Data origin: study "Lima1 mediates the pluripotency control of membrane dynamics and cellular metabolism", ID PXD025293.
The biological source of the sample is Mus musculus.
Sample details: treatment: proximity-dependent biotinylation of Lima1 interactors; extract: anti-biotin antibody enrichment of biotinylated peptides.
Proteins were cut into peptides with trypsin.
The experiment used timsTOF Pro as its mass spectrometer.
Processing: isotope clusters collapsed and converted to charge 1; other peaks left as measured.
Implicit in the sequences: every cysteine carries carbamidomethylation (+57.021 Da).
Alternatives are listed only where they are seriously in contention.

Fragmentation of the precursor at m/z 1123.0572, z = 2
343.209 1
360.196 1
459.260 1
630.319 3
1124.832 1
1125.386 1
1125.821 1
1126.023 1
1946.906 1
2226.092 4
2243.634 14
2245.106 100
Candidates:
#1 M(+15.99)LVVGSELQSDAQQLSAEAPR (60%)
Neutral mass: 2244.100 Da
Ion assignments: 343.21 y(3)+ | 630.32 y(6)+ | 360.20 b(3)+ | 459.26 b(4)+ | 2245.11 parent+